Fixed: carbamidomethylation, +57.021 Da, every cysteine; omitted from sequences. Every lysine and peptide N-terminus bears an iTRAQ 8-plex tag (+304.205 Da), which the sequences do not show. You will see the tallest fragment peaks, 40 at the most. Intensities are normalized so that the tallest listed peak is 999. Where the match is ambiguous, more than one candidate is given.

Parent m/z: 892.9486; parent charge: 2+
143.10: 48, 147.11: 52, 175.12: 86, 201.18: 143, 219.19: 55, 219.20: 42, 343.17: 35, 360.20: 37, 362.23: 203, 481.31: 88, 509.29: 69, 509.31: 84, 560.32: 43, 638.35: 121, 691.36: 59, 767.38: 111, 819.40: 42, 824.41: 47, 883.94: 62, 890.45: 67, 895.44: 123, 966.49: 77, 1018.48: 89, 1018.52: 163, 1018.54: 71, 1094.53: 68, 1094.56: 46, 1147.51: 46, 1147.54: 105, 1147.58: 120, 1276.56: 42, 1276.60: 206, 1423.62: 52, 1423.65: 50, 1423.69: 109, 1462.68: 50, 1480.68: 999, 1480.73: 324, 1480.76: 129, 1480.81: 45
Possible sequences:
1. GFEEGAAQMSLGQR (99%)
Chemical formula: C68[13C]7H121N22[15N]O25S | Calculated mass: 1783.8830 Da | Protein: peptidylprolyl isomerase (FKBP1B, A0ABI7WZE7)
Peaks accounted for:
1276.60,y12
362.23,b1
1018.52,y10
895.44,b6
638.35,b3
767.38,b4
1147.54,y11
481.31,a2
175.12,y1
509.31,b2
966.49,b7
1094.53,b8
890.45,y8
883.94,parent-H2O²⁺
691.36,y6
1423.65,y13
824.41,b5
560.32,y5
819.40,y7
360.20,y3
343.17,y3-NH3

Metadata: The biological material was derived from Felis catus. Recorded for this sample: time: 7 days post-infection. Proteins were cut into peptides with trypsin. The data come from TripleTOF 5600.